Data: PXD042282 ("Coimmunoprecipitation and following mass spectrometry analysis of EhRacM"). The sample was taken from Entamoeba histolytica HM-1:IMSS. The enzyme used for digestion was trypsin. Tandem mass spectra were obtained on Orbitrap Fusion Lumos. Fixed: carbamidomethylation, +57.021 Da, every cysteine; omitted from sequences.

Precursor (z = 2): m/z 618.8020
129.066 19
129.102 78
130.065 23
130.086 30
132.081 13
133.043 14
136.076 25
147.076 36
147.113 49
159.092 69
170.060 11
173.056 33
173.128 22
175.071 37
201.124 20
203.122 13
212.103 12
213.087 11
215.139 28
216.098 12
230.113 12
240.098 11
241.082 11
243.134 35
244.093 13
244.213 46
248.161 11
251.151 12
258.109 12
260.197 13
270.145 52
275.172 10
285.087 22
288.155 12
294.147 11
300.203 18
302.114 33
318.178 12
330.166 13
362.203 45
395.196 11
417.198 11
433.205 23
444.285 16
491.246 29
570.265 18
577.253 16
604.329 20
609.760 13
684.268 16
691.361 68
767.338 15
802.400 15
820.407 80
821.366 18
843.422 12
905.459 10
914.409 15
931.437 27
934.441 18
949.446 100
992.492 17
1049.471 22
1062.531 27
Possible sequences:
* SSLEESLESQK (confidence 0.99)
Explained intensity: 54%
Bond coverage: 9 of 10
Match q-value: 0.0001
From protein: V-type proton ATPase subunit C (EHI_092600, C4LV20)
Measured neutral mass: 1235.589 Da
Annotation:
949.45: y8
820.41: y7
129.10: y1-H2O
691.36: y6
270.15: b3-H2O
147.11: y1
362.20: y3
175.07: b2
147.08: a2
243.13: internal LE
130.09: y1-NH3
491.25: y4
215.14: internal LE-CO
931.44: y8-H2O
1062.53: y9
173.13: internal SL-CO
604.33: y5
201.12: internal SL
802.40: y7-H2O
330.17: internal SLE
216.10: internal SQ
288.16: b3
417.20: b4
275.17: y2